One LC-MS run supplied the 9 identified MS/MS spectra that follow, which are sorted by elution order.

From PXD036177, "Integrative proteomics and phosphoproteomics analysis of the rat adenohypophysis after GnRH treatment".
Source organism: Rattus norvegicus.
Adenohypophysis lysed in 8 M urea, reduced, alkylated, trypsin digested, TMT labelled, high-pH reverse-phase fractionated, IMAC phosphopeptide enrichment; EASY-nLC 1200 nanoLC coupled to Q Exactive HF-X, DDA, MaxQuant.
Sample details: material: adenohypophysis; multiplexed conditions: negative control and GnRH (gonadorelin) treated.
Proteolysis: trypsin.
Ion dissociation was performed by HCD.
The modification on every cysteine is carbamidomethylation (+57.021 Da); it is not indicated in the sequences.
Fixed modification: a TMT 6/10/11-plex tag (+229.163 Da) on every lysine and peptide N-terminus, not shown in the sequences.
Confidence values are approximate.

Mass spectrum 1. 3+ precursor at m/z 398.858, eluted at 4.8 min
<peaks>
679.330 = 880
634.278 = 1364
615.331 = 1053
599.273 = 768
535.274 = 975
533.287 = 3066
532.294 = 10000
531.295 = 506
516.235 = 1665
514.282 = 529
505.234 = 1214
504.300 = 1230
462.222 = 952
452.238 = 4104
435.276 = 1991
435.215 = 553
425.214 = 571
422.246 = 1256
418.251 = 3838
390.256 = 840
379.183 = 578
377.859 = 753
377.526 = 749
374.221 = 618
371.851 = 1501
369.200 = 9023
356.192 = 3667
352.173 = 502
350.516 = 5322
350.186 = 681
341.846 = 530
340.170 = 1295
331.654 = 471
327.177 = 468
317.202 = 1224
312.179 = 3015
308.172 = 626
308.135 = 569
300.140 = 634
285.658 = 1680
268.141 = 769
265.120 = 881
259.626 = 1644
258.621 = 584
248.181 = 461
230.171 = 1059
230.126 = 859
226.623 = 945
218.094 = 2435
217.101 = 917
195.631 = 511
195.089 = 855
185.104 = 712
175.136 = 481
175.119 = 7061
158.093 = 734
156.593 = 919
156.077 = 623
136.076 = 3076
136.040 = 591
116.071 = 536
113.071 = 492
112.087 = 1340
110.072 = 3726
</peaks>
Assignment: STNM[+15.9949]M[+15.9949]GHR
Probability: 99%
Elemental formula: C43[13C]4H80N15[15N]O16S2
Measured neutral mass: 1193.552 Da
Annotation:
<peaks>
679.330 = 880 [b4]
634.278 = 1364 [n/a]
615.331 = 1053 [b4-CH4SO]
599.273 = 768 [y5-CH4SO]
535.274 = 975 [n/a]
533.287 = 3066 [n/a]
532.294 = 10000 [b3]
531.295 = 506 [n/a]
516.235 = 1665 [y4]
514.282 = 529 [b3-H2O]
505.234 = 1214 [n/a]
504.300 = 1230 [a3]
462.222 = 952 [n/a]
452.238 = 4104 [y4-CH4SO]
435.276 = 1991 [n/a]
435.215 = 553 [n/a]
425.214 = 571 [n/a]
422.246 = 1256 [n/a]
418.251 = 3838 [b2]
390.256 = 840 [a2]
379.183 = 578 [n/a]
377.859 = 753 [p-CH4SO(3+) 13C]
377.526 = 749 [p-CH4SO(3+)]
374.221 = 618 [n/a]
371.851 = 1501 [n/a]
369.200 = 9023 [y3]
356.192 = 3667 [n/a]
352.173 = 502 [y3-NH3]
350.516 = 5322 [n/a]
350.186 = 681 [n/a]
341.846 = 530 [n/a]
340.170 = 1295 [n/a]
331.654 = 471 [n/a]
327.177 = 468 [n/a]
317.202 = 1224 [b1]
312.179 = 3015 [y2]
308.172 = 626 [n/a]
308.135 = 569 [n/a]
300.140 = 634 [n/a]
285.658 = 1680 [n/a]
268.141 = 769 [n/a]
265.120 = 881 [n/a]
259.626 = 1644 [n/a]
258.621 = 584 [y4(2+)]
248.181 = 461 [n/a]
230.171 = 1059 [whole tag]
230.126 = 859 [n/a]
226.623 = 945 [y4-CH4SO(2+)]
218.094 = 2435 [n/a]
217.101 = 917 [n/a]
195.631 = 511 [n/a]
195.089 = 855 [int(GH)]
185.104 = 712 [y3(2+)]
175.136 = 481 [n/a]
175.119 = 7061 [y1]
158.093 = 734 [y1-NH3]
156.593 = 919 [y2(2+)]
156.077 = 623 [n/a]
136.076 = 3076 [n/a]
136.040 = 591 [n/a]
116.071 = 536 [n/a]
113.071 = 492 [n/a]
112.087 = 1340 [Imm-R-NH3]
110.072 = 3726 [Imm-H]
</peaks>

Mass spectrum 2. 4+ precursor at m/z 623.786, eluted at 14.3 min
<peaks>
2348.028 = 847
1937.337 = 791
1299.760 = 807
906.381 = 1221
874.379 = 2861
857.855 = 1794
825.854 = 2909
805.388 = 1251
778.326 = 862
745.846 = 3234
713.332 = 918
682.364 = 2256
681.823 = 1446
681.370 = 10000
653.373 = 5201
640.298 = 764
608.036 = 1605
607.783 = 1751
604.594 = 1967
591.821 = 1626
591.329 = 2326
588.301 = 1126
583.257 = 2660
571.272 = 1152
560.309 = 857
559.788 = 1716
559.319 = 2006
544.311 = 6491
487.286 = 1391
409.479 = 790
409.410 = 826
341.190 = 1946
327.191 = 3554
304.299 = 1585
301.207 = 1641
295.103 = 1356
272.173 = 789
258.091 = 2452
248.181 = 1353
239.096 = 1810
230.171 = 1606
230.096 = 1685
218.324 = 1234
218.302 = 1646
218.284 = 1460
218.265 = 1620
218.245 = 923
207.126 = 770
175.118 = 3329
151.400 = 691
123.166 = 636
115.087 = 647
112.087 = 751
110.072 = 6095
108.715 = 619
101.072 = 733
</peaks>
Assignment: AWGHPCEM[+15.9949]CPAQPHPCRR
Probability: 99%
Elemental formula: C101[13C]4H159N34[15N]O28S4
Measured neutral mass: 2491.115 Da
Annotation:
<peaks>
2348.028 = 847 [n/a]
1937.337 = 791 [n/a]
1299.760 = 807 [n/a]
906.381 = 1221 [y14(2+)]
874.379 = 2861 [y14-CH4SO(2+)]
857.855 = 1794 [y13(2+)]
825.854 = 2909 [y13-CH4SO(2+)]
805.388 = 1251 [y6-NH3]
778.326 = 862 [n/a]
745.846 = 3234 [n/a]
713.332 = 918 [y11(2+)]
682.364 = 2256 [n/a]
681.823 = 1446 [n/a]
681.370 = 10000 [b4]
653.373 = 5201 [a4]
640.298 = 764 [n/a]
608.036 = 1605 [p-CH4SO(4+) 13C]
607.783 = 1751 [p-CH4SO(4+)]
604.594 = 1967 [y14(3+)]
591.821 = 1626 [n/a]
591.329 = 2326 [n/a]
588.301 = 1126 [y4]
583.257 = 2660 [n/a]
571.272 = 1152 [y4-NH3]
560.309 = 857 [n/a]
559.788 = 1716 [y9(2+)]
559.319 = 2006 [n/a]
544.311 = 6491 [b3]
487.286 = 1391 [b2]
409.479 = 790 [n/a]
409.410 = 826 [n/a]
341.190 = 1946 [b4(2+)]
327.191 = 3554 [n/a]
304.299 = 1585 [n/a]
301.207 = 1641 [b1]
295.103 = 1356 [n/a]
272.173 = 789 [n/a]
258.091 = 2452 [n/a]
248.181 = 1353 [n/a]
239.096 = 1810 [n/a]
230.171 = 1606 [whole tag]
230.096 = 1685 [n/a]
218.324 = 1234 [n/a]
218.302 = 1646 [n/a]
218.284 = 1460 [n/a]
218.265 = 1620 [n/a]
218.245 = 923 [n/a]
207.126 = 770 [n/a]
175.118 = 3329 [y1]
151.400 = 691 [n/a]
123.166 = 636 [n/a]
115.087 = 647 [n/a]
112.087 = 751 [Imm-R-NH3]
110.072 = 6095 [Imm-H]
108.715 = 619 [n/a]
101.072 = 733 [Imm-Q]
</peaks>

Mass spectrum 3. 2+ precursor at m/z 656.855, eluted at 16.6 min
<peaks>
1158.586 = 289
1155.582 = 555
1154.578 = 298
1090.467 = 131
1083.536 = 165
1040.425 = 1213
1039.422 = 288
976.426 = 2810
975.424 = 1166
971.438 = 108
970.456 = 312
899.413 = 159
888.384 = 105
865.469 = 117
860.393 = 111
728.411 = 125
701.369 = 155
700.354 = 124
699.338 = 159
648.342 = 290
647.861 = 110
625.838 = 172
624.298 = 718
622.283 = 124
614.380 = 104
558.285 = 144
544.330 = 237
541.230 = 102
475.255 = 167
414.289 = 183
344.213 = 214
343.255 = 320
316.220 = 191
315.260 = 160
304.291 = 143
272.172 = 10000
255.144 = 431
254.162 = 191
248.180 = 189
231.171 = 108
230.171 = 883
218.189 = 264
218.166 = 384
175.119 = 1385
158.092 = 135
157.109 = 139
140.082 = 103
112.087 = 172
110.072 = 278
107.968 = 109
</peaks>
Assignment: LAAENHCLR
Probability: 90%
Elemental formula: C52[13C]4H94N17[15N]O16S
Measured neutral mass: 1311.695 Da
Annotation:
<peaks>
1158.586 = 289 [n/a]
1155.582 = 555 [n/a]
1154.578 = 298 [n/a]
1090.467 = 131 [n/a]
1083.536 = 165 [n/a]
1040.425 = 1213 [n/a]
1039.422 = 288 [n/a]
976.426 = 2810 [n/a]
975.424 = 1166 [n/a]
971.438 = 108 [n/a]
970.456 = 312 [y8]
899.413 = 159 [y7]
888.384 = 105 [n/a]
865.469 = 117 [b6]
860.393 = 111 [n/a]
728.411 = 125 [b5]
701.369 = 155 [n/a]
700.354 = 124 [n/a]
699.338 = 159 [y5]
648.342 = 290 [p-NH3(2+)]
647.861 = 110 [p-H2O(2+)]
625.838 = 172 [n/a]
624.298 = 718 [n/a]
622.283 = 124 [n/a]
614.380 = 104 [b4]
558.285 = 144 [n/a]
544.330 = 237 [n/a]
541.230 = 102 [n/a]
475.255 = 167 [n/a]
414.289 = 183 [b2]
344.213 = 214 [n/a]
343.255 = 320 [b1]
316.220 = 191 [n/a]
315.260 = 160 [a1]
304.291 = 143 [n/a]
272.172 = 10000 [n/a]
255.144 = 431 [n/a]
254.162 = 191 [n/a]
248.180 = 189 [n/a]
231.171 = 108 [n/a]
230.171 = 883 [whole tag]
218.189 = 264 [n/a]
218.166 = 384 [n/a]
175.119 = 1385 [y1]
158.092 = 135 [y1-NH3]
157.109 = 139 [y1-H2O]
140.082 = 103 [n/a]
112.087 = 172 [Imm-R-NH3]
110.072 = 278 [Imm-H]
107.968 = 109 [n/a]
</peaks>

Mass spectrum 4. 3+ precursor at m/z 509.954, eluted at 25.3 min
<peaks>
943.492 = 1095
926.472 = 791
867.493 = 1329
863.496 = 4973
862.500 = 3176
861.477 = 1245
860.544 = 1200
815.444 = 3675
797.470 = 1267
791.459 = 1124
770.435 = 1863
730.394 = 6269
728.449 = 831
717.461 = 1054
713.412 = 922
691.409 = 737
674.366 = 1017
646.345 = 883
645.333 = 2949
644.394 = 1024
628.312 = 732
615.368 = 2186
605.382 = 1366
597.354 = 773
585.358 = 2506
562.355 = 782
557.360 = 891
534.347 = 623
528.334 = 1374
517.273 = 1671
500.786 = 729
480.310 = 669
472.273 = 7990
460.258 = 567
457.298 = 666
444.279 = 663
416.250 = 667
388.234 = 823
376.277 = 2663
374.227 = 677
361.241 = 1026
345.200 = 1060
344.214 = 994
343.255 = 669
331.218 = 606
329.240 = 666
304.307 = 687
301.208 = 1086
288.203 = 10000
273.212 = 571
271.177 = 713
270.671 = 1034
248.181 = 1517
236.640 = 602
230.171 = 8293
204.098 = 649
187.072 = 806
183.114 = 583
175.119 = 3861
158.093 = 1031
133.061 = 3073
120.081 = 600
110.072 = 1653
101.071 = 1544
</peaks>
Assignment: NQIQGLQENVR
Probability: 99%
Elemental formula: C61[13C]4H111N20[15N]O21
Measured neutral mass: 1526.840 Da
Annotation:
<peaks>
943.492 = 1095 [y8]
926.472 = 791 [y8-NH3]
867.493 = 1329 [n/a]
863.496 = 4973 [n/a]
862.500 = 3176 [n/a]
861.477 = 1245 [n/a]
860.544 = 1200 [n/a]
815.444 = 3675 [y7]
797.470 = 1267 [n/a]
791.459 = 1124 [n/a]
770.435 = 1863 [b5]
730.394 = 6269 [n/a]
728.449 = 831 [n/a]
717.461 = 1054 [n/a]
713.412 = 922 [b4]
691.409 = 737 [n/a]
674.366 = 1017 [n/a]
646.345 = 883 [n/a]
645.333 = 2949 [y5]
644.394 = 1024 [n/a]
628.312 = 732 [y5-NH3]
615.368 = 2186 [n/a]
605.382 = 1366 [n/a]
597.354 = 773 [n/a]
585.358 = 2506 [b3]
562.355 = 782 [n/a]
557.360 = 891 [a3]
534.347 = 623 [n/a]
528.334 = 1374 [n/a]
517.273 = 1671 [y4]
500.786 = 729 [n/a]
480.310 = 669 [n/a]
472.273 = 7990 [b2]
460.258 = 567 [n/a]
457.298 = 666 [n/a]
444.279 = 663 [a2]
416.250 = 667 [n/a]
388.234 = 823 [y3]
376.277 = 2663 [n/a]
374.227 = 677 [n/a]
361.241 = 1026 [n/a]
345.200 = 1060 [n/a]
344.214 = 994 [b1]
343.255 = 669 [n/a]
331.218 = 606 [n/a]
329.240 = 666 [n/a]
304.307 = 687 [n/a]
301.208 = 1086 [n/a]
288.203 = 10000 [n/a]
273.212 = 571 [n/a]
271.177 = 713 [n/a]
270.671 = 1034 [n/a]
248.181 = 1517 [n/a]
236.640 = 602 [n/a]
230.171 = 8293 [whole tag]
204.098 = 649 [n/a]
187.072 = 806 [n/a]
183.114 = 583 [n/a]
175.119 = 3861 [y1]
158.093 = 1031 [y1-NH3]
133.061 = 3073 [n/a]
120.081 = 600 [n/a]
110.072 = 1653 [n/a]
101.071 = 1544 [Imm-Q]
</peaks>

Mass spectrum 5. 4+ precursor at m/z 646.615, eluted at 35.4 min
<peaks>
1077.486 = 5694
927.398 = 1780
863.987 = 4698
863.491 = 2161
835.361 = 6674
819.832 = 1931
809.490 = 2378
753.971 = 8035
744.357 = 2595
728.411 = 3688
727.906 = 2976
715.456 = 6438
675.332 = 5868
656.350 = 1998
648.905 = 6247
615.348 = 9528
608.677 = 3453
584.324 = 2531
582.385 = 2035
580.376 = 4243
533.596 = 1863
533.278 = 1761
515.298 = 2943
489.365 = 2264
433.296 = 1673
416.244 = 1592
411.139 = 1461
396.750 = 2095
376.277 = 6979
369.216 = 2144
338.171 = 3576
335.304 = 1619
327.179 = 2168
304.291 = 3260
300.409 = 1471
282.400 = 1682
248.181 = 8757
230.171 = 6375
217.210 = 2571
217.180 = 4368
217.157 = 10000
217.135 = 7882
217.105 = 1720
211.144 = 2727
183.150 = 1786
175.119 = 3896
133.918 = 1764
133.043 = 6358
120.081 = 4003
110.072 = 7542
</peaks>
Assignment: GEVCCIEPLHSKPELK
Probability: 99%
Elemental formula: C105[13C]12H194N25[15N]3O32S2
Measured neutral mass: 2582.431 Da
Annotation:
<peaks>
1077.486 = 5694 [b7]
927.398 = 1780 [n/a]
863.987 = 4698 [n/a]
863.491 = 2161 [n/a]
835.361 = 6674 [b5]
819.832 = 1931 [n/a]
809.490 = 2378 [y10-H2O(2+)]
753.971 = 8035 [y9(2+)]
744.357 = 2595 [n/a]
728.411 = 3688 [n/a]
727.906 = 2976 [n/a]
715.456 = 6438 [y4]
675.332 = 5868 [b4]
656.350 = 1998 [n/a]
648.905 = 6247 [y7(2+)]
615.348 = 9528 [n/a]
608.677 = 3453 [n/a]
584.324 = 2531 [n/a]
582.385 = 2035 [n/a]
580.376 = 4243 [y6(2+)]
533.596 = 1863 [n/a]
533.278 = 1761 [n/a]
515.298 = 2943 [b3]
489.365 = 2264 [y2]
433.296 = 1673 [n/a]
416.244 = 1592 [n/a]
411.139 = 1461 [n/a]
396.750 = 2095 [n/a]
376.277 = 6979 [y1]
369.216 = 2144 [n/a]
338.171 = 3576 [n/a]
335.304 = 1619 [n/a]
327.179 = 2168 [n/a]
304.291 = 3260 [n/a]
300.409 = 1471 [n/a]
282.400 = 1682 [n/a]
248.181 = 8757 [n/a]
230.171 = 6375 [whole tag]
217.210 = 2571 [n/a]
217.180 = 4368 [n/a]
217.157 = 10000 [n/a]
217.135 = 7882 [n/a]
217.105 = 1720 [n/a]
211.144 = 2727 [n/a]
183.150 = 1786 [n/a]
175.119 = 3896 [n/a]
133.918 = 1764 [n/a]
133.043 = 6358 [Imm-C(cam)]
120.081 = 4003 [n/a]
110.072 = 7542 [Imm-H]
</peaks>

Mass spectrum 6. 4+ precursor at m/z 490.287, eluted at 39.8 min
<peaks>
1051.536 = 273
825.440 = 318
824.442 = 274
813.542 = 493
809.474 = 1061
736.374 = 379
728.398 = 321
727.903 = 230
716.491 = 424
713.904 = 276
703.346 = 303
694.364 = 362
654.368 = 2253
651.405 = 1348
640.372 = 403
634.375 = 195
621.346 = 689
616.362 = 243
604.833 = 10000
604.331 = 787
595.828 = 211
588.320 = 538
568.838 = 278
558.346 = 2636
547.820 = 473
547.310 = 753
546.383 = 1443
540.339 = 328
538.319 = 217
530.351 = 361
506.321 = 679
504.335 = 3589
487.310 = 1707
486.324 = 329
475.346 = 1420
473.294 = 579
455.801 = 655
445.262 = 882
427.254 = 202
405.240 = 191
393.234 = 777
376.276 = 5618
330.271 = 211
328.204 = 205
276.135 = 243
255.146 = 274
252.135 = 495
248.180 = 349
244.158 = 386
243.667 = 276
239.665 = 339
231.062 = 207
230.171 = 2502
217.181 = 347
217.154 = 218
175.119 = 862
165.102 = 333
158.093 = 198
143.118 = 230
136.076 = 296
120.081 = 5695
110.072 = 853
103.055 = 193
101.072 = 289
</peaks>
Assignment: YIDDKDVFQK
Probability: 99%
Elemental formula: C82[13C]12H147N16[15N]3O25
Measured neutral mass: 1957.119 Da
Annotation:
<peaks>
1051.536 = 273 [n/a]
825.440 = 318 [n/a]
824.442 = 274 [n/a]
813.542 = 493 [n/a]
809.474 = 1061 [n/a]
736.374 = 379 [b4]
728.398 = 321 [n/a]
727.903 = 230 [b8(2+)]
716.491 = 424 [n/a]
713.904 = 276 [n/a]
703.346 = 303 [int(DDKD)]
694.364 = 362 [n/a]
654.368 = 2253 [b7(2+)]
651.405 = 1348 [y3]
640.372 = 403 [n/a]
634.375 = 195 [y3-NH3]
621.346 = 689 [b3]
616.362 = 243 [n/a]
604.833 = 10000 [b6(2+)]
604.331 = 787 [n/a]
595.828 = 211 [b6-H2O(2+)]
588.320 = 538 [int(DDK)]
568.838 = 278 [n/a]
558.346 = 2636 [n/a]
547.820 = 473 [n/a]
547.310 = 753 [n/a]
546.383 = 1443 [n/a]
540.339 = 328 [n/a]
538.319 = 217 [b5-H2O(2+)]
530.351 = 361 [n/a]
506.321 = 679 [b2]
504.335 = 3589 [y2]
487.310 = 1707 [y2-NH3]
486.324 = 329 [y2-H2O]
475.346 = 1420 [n/a]
473.294 = 579 [int(DK)]
455.801 = 655 [n/a]
445.262 = 882 [n/a]
427.254 = 202 [n/a]
405.240 = 191 [n/a]
393.234 = 777 [b1]
376.276 = 5618 [y1]
330.271 = 211 [n/a]
328.204 = 205 [n/a]
276.135 = 243 [int(FQ)]
255.146 = 274 [n/a]
252.135 = 495 [n/a]
248.180 = 349 [n/a]
244.158 = 386 [y2-NH3(2+)]
243.667 = 276 [n/a]
239.665 = 339 [n/a]
231.062 = 207 [int(DD)]
230.171 = 2502 [whole tag]
217.181 = 347 [n/a]
217.154 = 218 [n/a]
175.119 = 862 [n/a]
165.102 = 333 [n/a]
158.093 = 198 [n/a]
143.118 = 230 [n/a]
136.076 = 296 [Imm-Y]
120.081 = 5695 [Imm-F]
110.072 = 853 [n/a]
103.055 = 193 [n/a]
101.072 = 289 [Imm-Q]
</peaks>
Likely also present: QSLPPGLAVK [z=3] - 445.26 b2; 475.35 y2; 546.38 y3; 558.35 b3; 716.49 y5; 809.47 b6; 813.54 y6

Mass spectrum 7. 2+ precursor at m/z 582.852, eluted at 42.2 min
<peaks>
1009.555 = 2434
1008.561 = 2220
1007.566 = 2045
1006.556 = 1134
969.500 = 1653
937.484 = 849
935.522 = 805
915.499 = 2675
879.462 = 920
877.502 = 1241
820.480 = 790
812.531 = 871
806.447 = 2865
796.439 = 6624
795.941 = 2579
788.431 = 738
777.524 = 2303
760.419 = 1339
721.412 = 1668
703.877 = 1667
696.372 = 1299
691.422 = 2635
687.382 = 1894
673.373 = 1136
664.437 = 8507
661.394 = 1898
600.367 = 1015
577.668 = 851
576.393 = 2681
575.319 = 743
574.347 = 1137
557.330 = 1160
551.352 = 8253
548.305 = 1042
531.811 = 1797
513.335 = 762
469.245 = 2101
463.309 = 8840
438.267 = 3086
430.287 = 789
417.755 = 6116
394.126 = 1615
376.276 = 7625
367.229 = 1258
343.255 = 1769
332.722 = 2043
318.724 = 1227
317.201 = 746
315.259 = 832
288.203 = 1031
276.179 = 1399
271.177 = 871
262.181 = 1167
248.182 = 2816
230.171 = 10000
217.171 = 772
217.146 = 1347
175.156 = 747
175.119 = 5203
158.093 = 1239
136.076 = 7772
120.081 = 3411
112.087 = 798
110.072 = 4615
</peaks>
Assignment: SISGFVGLR
Probability: 90%
Elemental formula: C50[13C]4H90N13[15N]O14
Measured neutral mass: 1163.689 Da
Annotation:
<peaks>
1009.555 = 2434 [n/a]
1008.561 = 2220 [n/a]
1007.566 = 2045 [n/a]
1006.556 = 1134 [n/a]
969.500 = 1653 [n/a]
937.484 = 849 [n/a]
935.522 = 805 [n/a]
915.499 = 2675 [n/a]
879.462 = 920 [n/a]
877.502 = 1241 [b7]
820.480 = 790 [b6]
812.531 = 871 [n/a]
806.447 = 2865 [n/a]
796.439 = 6624 [n/a]
795.941 = 2579 [n/a]
788.431 = 738 [n/a]
777.524 = 2303 [n/a]
760.419 = 1339 [n/a]
721.412 = 1668 [b5]
703.877 = 1667 [n/a]
696.372 = 1299 [n/a]
691.422 = 2635 [n/a]
687.382 = 1894 [n/a]
673.373 = 1136 [n/a]
664.437 = 8507 [n/a]
661.394 = 1898 [n/a]
600.367 = 1015 [n/a]
577.668 = 851 [n/a]
576.393 = 2681 [n/a]
575.319 = 743 [n/a]
574.347 = 1137 [b4]
557.330 = 1160 [n/a]
551.352 = 8253 [n/a]
548.305 = 1042 [n/a]
531.811 = 1797 [n/a]
513.335 = 762 [n/a]
469.245 = 2101 [n/a]
463.309 = 8840 [n/a]
438.267 = 3086 [n/a]
430.287 = 789 [b2]
417.755 = 6116 [n/a]
394.126 = 1615 [n/a]
376.276 = 7625 [n/a]
367.229 = 1258 [n/a]
343.255 = 1769 [n/a]
332.722 = 2043 [n/a]
318.724 = 1227 [n/a]
317.201 = 746 [b1]
315.259 = 832 [n/a]
288.203 = 1031 [y2]
276.179 = 1399 [n/a]
271.177 = 871 [y2-NH3]
262.181 = 1167 [n/a]
248.182 = 2816 [n/a]
230.171 = 10000 [whole tag]
217.171 = 772 [n/a]
217.146 = 1347 [n/a]
175.156 = 747 [n/a]
175.119 = 5203 [y1]
158.093 = 1239 [y1-NH3]
136.076 = 7772 [n/a]
120.081 = 3411 [Imm-F]
112.087 = 798 [Imm-R-NH3]
110.072 = 4615 [n/a]
</peaks>
Likely also present: HALIIYDDLSK [z=3] - 376.28 y1; 438.27 b2; 463.31 y2; 551.35 b3; 576.39 y3; 664.44 b4; 691.42 y4; 777.52 b5; 806.45 y5

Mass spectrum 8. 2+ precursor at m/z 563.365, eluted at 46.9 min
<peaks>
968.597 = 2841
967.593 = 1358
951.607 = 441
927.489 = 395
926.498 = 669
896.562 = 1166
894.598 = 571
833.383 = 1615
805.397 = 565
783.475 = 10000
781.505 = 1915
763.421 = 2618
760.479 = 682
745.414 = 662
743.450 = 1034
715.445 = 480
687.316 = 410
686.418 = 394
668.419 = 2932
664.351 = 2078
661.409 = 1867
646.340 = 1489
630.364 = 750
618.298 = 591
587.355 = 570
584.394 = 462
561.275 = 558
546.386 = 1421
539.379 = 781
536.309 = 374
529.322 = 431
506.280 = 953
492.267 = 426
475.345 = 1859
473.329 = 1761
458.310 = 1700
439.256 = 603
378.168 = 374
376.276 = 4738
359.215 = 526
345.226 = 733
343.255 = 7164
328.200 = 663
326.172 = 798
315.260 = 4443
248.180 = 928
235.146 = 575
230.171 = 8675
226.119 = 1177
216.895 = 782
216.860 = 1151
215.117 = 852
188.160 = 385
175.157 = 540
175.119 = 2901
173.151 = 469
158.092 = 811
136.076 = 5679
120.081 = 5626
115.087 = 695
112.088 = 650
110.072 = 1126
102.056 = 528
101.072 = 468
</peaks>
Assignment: LPVEILGR
Probability: 99%
Elemental formula: C49[13C]4H93N12[15N]O13
Measured neutral mass: 1124.715 Da
Annotation:
<peaks>
968.597 = 2841 [n/a]
967.593 = 1358 [n/a]
951.607 = 441 [b7]
927.489 = 395 [n/a]
926.498 = 669 [n/a]
896.562 = 1166 [n/a]
894.598 = 571 [b6]
833.383 = 1615 [n/a]
805.397 = 565 [n/a]
783.475 = 10000 [y7]
781.505 = 1915 [b5]
763.421 = 2618 [n/a]
760.479 = 682 [n/a]
745.414 = 662 [n/a]
743.450 = 1034 [n/a]
715.445 = 480 [n/a]
687.316 = 410 [n/a]
686.418 = 394 [y6]
668.419 = 2932 [b4]
664.351 = 2078 [n/a]
661.409 = 1867 [n/a]
646.340 = 1489 [n/a]
630.364 = 750 [n/a]
618.298 = 591 [n/a]
587.355 = 570 [y5]
584.394 = 462 [n/a]
561.275 = 558 [n/a]
546.386 = 1421 [n/a]
539.379 = 781 [b3]
536.309 = 374 [n/a]
529.322 = 431 [n/a]
506.280 = 953 [n/a]
492.267 = 426 [n/a]
475.345 = 1859 [n/a]
473.329 = 1761 [n/a]
458.310 = 1700 [y4]
439.256 = 603 [int(PVEI)]
378.168 = 374 [n/a]
376.276 = 4738 [n/a]
359.215 = 526 [n/a]
345.226 = 733 [y3]
343.255 = 7164 [b1]
328.200 = 663 [y3-NH3]
326.172 = 798 [int(PVE)]
315.260 = 4443 [a1]
248.180 = 928 [n/a]
235.146 = 575 [n/a]
230.171 = 8675 [whole tag]
226.119 = 1177 [n/a]
216.895 = 782 [n/a]
216.860 = 1151 [n/a]
215.117 = 852 [y2-NH3]
188.160 = 385 [n/a]
175.157 = 540 [n/a]
175.119 = 2901 [y1]
173.151 = 469 [n/a]
158.092 = 811 [y1-NH3]
136.076 = 5679 [n/a]
120.081 = 5626 [n/a]
115.087 = 695 [n/a]
112.088 = 650 [Imm-R-NH3]
110.072 = 1126 [n/a]
102.056 = 528 [Imm-E]
101.072 = 468 [n/a]
</peaks>

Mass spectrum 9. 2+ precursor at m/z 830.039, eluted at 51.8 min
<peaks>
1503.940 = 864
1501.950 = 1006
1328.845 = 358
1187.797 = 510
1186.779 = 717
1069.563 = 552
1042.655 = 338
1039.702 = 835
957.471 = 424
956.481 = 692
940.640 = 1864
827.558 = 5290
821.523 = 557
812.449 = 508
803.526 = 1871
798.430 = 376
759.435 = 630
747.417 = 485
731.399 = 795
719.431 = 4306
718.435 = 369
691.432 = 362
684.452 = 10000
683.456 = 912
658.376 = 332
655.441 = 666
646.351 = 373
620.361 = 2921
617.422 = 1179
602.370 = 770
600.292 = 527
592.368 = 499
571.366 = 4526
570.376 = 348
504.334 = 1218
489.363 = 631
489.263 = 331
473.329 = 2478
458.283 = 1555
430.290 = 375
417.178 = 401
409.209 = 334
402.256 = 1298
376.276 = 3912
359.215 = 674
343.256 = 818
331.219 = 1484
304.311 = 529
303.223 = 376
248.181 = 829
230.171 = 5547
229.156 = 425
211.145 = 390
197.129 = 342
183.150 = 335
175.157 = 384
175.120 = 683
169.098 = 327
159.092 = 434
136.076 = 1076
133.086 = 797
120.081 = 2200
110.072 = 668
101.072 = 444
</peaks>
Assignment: TAAFVLPILQK
Probability: 99%
Elemental formula: C74[13C]8H137N15[15N]2O18
Measured neutral mass: 1658.063 Da
Annotation:
<peaks>
1503.940 = 864 [n/a]
1501.950 = 1006 [n/a]
1328.845 = 358 [y10]
1187.797 = 510 [n/a]
1186.779 = 717 [y8]
1069.563 = 552 [n/a]
1042.655 = 338 [b8]
1039.702 = 835 [y7]
957.471 = 424 [n/a]
956.481 = 692 [n/a]
940.640 = 1864 [y6]
827.558 = 5290 [y5]
821.523 = 557 [p-NH3(2+)]
812.449 = 508 [n/a]
803.526 = 1871 [n/a]
798.430 = 376 [n/a]
759.435 = 630 [n/a]
747.417 = 485 [n/a]
731.399 = 795 [n/a]
719.431 = 4306 [b5]
718.435 = 369 [n/a]
691.432 = 362 [a5]
684.452 = 10000 [n/a]
683.456 = 912 [n/a]
658.376 = 332 [n/a]
655.441 = 666 [n/a]
646.351 = 373 [n/a]
620.361 = 2921 [b4]
617.422 = 1179 [y3]
602.370 = 770 [n/a]
600.292 = 527 [n/a]
592.368 = 499 [a4]
571.366 = 4526 [n/a]
570.376 = 348 [n/a]
504.334 = 1218 [y2]
489.363 = 631 [n/a]
489.263 = 331 [n/a]
473.329 = 2478 [n/a]
458.283 = 1555 [n/a]
430.290 = 375 [n/a]
417.178 = 401 [n/a]
409.209 = 334 [n/a]
402.256 = 1298 [b2]
376.276 = 3912 [y1]
359.215 = 674 [n/a]
343.256 = 818 [n/a]
331.219 = 1484 [b1]
304.311 = 529 [n/a]
303.223 = 376 [a1]
248.181 = 829 [n/a]
230.171 = 5547 [whole tag]
229.156 = 425 [n/a]
211.145 = 390 [n/a]
197.129 = 342 [n/a]
183.150 = 335 [n/a]
175.157 = 384 [n/a]
175.120 = 683 [n/a]
169.098 = 327 [n/a]
159.092 = 434 [n/a]
136.076 = 1076 [n/a]
133.086 = 797 [n/a]
120.081 = 2200 [Imm-F]
110.072 = 668 [n/a]
101.072 = 444 [Imm-Q]
</peaks>